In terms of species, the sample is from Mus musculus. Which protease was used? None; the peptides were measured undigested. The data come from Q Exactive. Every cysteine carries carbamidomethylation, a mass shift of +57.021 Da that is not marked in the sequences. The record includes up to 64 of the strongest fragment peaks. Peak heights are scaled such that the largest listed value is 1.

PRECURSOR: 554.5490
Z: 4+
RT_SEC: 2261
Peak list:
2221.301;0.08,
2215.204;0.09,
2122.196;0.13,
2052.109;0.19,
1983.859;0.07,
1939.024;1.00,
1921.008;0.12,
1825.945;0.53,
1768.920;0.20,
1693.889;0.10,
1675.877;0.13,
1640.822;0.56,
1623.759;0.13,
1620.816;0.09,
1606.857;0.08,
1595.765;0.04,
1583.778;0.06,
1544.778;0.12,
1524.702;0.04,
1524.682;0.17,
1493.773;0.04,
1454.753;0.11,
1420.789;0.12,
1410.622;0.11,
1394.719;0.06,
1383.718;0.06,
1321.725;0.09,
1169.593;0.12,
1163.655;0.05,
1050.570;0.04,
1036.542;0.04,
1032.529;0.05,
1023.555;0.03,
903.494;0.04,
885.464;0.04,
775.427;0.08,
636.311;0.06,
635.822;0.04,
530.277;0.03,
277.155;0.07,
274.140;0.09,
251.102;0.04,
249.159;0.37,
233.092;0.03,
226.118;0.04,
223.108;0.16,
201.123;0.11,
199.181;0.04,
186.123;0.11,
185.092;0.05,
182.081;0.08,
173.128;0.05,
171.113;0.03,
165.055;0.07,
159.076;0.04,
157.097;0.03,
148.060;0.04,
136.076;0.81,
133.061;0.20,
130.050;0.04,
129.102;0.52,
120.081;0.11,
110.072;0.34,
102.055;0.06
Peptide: YILGKGEALTHEQKERLTE
Estimated probability: 99%
Modifications: none
Chemical formula: C97H159N27O32
Precursor error: +1.1 ppm
Bond coverage: 13 of 18
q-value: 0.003
Precursor neutral mass: 2214.167 Da
Peak annotations: Imm-E = 102.06, Imm-H = 110.07, y1-H2O = 130.05, Imm-Y = 136.08, y1 = 148.06, int(LG) = 171.11, int(GK) = 186.12, a2 = 249.16, b2 = 277.16, y10²⁺ = 635.82, y6 = 775.43, y7 = 903.49, y8 = 1032.53, y9 = 1169.59, y11 = 1383.72, y12 = 1454.75, y14 = 1640.82, y15 = 1768.92, y16 = 1825.95, y17-H2O = 1921.01, y17 = 1939.02, y18 = 2052.11